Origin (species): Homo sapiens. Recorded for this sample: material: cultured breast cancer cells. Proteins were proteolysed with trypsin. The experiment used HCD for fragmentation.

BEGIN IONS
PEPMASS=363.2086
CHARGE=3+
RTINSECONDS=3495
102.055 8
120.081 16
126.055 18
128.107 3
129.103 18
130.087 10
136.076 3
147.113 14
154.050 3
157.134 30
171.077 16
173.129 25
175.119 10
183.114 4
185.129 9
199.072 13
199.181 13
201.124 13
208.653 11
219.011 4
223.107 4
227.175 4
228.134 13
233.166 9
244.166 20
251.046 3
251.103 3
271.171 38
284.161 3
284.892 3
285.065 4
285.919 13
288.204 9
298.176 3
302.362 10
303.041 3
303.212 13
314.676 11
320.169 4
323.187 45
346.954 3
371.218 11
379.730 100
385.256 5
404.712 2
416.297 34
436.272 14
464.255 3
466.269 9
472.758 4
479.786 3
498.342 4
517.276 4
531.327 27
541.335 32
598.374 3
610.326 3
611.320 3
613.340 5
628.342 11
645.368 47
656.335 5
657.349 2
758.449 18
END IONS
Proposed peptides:
1) ESILNDIRK (0.99)
Modifications: none
Chemical formula: C46H82N14O16
Intensity explained: 60%
Species: Homo sapiens
Precursor neutral mass: 1086.604 Da
Residues the ladder does not order: none
Marked peaks: y6²⁺ (379.730), y5 (645.368), y5²⁺ (323.187), y3 (416.297), y4 (531.327), internal SI-CO (173.129), y1-H2O (129.103), y6 (758.449), y7²⁺ (436.272), y1 (147.113), internal SI (201.124), b2-H2O (199.072), internal LN (228.134), internal IL-CO (199.181), y2 (303.212), y5-NH3 (628.342), y6-NH3²⁺ (371.218), y3²⁺ (208.653), y5-NH3²⁺ (314.676), y1-NH3 (130.087), a1 (102.055), internal SI-H2O (183.114), internal IL (227.175), y8²⁺ (479.786)